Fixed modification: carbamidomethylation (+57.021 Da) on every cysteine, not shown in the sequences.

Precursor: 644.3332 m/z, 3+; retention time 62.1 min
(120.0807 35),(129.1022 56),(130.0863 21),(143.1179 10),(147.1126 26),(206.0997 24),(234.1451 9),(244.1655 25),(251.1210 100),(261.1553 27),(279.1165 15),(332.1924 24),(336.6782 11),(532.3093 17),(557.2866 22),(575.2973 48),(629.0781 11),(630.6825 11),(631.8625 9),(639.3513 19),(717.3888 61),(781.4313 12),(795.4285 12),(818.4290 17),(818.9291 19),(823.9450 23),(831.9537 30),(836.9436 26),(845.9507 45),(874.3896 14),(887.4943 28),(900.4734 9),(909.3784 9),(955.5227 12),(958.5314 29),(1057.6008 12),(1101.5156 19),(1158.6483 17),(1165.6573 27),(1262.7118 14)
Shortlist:
- MFQTQHTVAGIGQSIANK, confident
PTMs: none; Elemental formula: C83H135N25O26S; Theoretical neutral mass: 1929.9731 Da; Precursor mass error: +2.4 ppm; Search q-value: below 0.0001; Protein's organism: Trichoplusia ni; Stretches of unproven order: Q3-H6, G12-Q13, S14-I15
Matched peaks: 120.0807 -> immonium F, 129.1022 -> y1-H2O, 130.0863 -> y1-NH3, 147.1126 -> y1, 251.1210 -> a2, 261.1553 -> y2, 279.1165 -> b2, 332.1924 -> y3, 532.3093 -> y5, 639.3513 -> y13-H2O^2, 717.3888 -> y7, 818.4290 -> y16-NH3^2, 818.9291 -> y16-NH3^2 M+1, 874.3896 -> b7, 887.4943 -> y9, 900.4734 -> y17^2, 958.5314 -> y10, 1057.6008 -> y11, 1101.5156 -> b10, 1158.6483 -> y12

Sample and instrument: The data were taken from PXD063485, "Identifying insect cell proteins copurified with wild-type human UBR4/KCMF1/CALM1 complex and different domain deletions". The sample was prepared from Trichoplusia ni. The sample: strain: High Five cells; material: purified recombinant human UBR4/KCMF1/CALM1 complex with copurified insect proteins; extract: HisTrap affinity and size-exclusion purification. Digestion enzyme: trypsin. These are HCD spectra acquired on Orbitrap Exploris 480.